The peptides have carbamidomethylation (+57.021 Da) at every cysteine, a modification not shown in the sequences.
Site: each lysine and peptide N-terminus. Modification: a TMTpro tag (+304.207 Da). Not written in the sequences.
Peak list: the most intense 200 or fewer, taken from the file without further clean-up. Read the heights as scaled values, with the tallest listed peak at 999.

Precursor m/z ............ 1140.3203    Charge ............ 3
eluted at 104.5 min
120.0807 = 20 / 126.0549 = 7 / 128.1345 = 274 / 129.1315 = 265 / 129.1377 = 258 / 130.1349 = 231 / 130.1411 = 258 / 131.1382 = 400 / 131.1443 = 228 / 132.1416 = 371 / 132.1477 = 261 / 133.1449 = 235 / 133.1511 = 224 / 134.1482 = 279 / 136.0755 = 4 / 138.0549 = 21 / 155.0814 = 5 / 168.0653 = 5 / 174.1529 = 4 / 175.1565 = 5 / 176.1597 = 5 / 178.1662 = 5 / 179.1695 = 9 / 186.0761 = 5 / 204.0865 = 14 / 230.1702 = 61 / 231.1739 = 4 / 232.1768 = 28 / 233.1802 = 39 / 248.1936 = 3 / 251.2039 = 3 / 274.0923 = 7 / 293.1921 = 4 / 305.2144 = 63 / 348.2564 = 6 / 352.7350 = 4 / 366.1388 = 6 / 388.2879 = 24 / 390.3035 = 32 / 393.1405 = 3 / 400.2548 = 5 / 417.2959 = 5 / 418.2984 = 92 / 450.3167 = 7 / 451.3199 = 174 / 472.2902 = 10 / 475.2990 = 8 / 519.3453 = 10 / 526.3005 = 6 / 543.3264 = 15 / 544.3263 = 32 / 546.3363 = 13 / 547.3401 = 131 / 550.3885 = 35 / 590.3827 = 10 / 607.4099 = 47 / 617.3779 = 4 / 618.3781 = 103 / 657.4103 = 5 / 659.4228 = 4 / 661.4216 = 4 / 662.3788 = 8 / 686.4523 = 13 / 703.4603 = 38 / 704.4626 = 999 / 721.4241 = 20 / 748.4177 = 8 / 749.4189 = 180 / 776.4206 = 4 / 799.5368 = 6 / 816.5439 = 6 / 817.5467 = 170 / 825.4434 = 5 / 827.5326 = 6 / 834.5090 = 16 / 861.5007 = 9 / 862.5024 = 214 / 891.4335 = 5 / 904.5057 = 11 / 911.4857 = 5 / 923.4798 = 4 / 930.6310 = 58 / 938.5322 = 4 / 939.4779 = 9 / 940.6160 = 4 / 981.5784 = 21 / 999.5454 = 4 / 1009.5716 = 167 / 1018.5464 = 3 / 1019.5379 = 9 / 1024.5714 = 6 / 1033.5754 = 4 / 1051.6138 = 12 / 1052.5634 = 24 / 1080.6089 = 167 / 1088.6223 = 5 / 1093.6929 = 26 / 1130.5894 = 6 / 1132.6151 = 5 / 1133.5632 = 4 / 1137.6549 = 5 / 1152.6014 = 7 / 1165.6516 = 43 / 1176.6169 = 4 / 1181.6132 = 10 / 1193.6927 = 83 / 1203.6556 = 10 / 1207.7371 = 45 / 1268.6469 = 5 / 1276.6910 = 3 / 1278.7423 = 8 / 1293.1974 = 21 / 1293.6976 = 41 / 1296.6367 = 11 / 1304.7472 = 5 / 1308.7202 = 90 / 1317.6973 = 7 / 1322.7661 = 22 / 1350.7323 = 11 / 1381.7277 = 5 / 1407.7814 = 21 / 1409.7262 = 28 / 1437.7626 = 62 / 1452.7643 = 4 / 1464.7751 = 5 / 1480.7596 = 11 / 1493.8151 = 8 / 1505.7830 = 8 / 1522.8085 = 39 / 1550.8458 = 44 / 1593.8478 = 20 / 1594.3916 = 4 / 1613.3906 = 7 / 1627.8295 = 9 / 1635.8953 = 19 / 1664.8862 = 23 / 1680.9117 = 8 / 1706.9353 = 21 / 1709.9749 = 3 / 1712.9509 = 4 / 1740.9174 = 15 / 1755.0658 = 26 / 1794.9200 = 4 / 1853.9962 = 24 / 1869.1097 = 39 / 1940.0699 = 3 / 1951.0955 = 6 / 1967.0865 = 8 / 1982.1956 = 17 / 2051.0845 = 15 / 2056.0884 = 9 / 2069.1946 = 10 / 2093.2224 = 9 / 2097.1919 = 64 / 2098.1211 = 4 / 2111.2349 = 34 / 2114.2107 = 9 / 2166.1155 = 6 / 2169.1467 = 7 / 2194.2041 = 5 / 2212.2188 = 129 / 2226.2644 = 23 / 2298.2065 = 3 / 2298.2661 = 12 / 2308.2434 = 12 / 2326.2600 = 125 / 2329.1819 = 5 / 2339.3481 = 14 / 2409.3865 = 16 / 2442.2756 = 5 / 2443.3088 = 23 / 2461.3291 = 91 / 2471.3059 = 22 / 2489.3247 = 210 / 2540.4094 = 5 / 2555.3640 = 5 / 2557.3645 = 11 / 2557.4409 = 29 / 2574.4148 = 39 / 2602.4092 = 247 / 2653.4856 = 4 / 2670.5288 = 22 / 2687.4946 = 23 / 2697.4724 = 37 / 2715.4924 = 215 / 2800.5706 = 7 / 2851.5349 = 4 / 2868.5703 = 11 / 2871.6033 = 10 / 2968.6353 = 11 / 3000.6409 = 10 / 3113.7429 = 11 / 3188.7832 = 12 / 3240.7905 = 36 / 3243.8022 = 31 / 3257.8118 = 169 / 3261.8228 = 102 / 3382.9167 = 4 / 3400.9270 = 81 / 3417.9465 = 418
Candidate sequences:
1. LEAMLFAIDEINKDNYLLPGVK (99%)
Monoisotopic mass: 3417.9403 Da; Precursor error: -0.4 ppm; Share of listed intensity explained: 80%; From protein: Metabotropic glutamate receptor 3 (Grm3, P31422); Position in protein: 69-90; Measured neutral mass: 3417.939 Da
Fragment assignments: y1 451.3199 | y2 550.3885 | y3 607.4099 | y4 704.4626 | y4++ 352.7350 | y5 817.5467 | y6 930.6310 | y7 1093.6929 | y8 1207.7371 | y9 1322.7661 | y10 1755.0658 | y11 1869.1097 | y12 1982.1956 | y13 2111.2349 | y14 2226.2644 | y15 2339.3481 | y17 2557.4409 | y18 2670.5288 | b1 418.2984 | b2 547.3401 | b3 618.3781 | b4 749.4189 | b5 862.5024 | b6 1009.5716 | b7 1080.6089 | b8 1193.6927 | b9 1308.7202 | b10 1437.7626 | b11 1550.8458 | b12 1664.8862 | b13 2097.1919 | b14 2212.2188 | b15 2326.2600 | b16 2489.3247 | b17 2602.4092 | b18 2715.4924 | b21 2968.6353 | y4-H2O 686.4523 | y9-H2O 1304.7472 | y13-H2O 2093.2224 | y17-NH3 2540.4094 | b14-H2O 2194.2041 | b15-H2O 2308.2434 | b16-H2O 2471.3059 | b17-NH3++ 1293.1974 | b18-H2O 2697.4724 | b20-H2O 2851.5349 | a1 390.3035 | a2 519.3453 | a3 590.3827 | a4 721.4241 | a5 834.5090 | a6 981.5784 | a13 2069.1946 | a15 2298.2661 | a16 2461.3291 | a17 2574.4148 | a18 2687.4946 | precursor++ 1709.9749 | int PG 155.0814 | int DNY 393.1405 | int NKD 662.3788 | int NKDN 776.4206 | int KDNY 825.4434 | imm(F) 120.0807 | imm(Y) 136.0755 | whole tag 305.2144 | reporter 128.1345 | reporter 129.1315 | reporter 129.1377 | reporter 130.1349 | reporter 130.1411 | reporter 131.1382 | reporter 131.1443 | reporter 132.1416 | reporter 132.1477 | reporter 133.1449 | reporter 133.1511 | reporter 134.1482 | b17-NH3++ iso1 1293.6976

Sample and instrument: Organism of origin: Rattus norvegicus. Sample conditions: material: hippocampus; time: aged (70 weeks old at start); tmt mix: ethanol gavage and water gavage rats; fraction: 14. The proteins had been digested by trypsin. Instrument used: Q Exactive HF.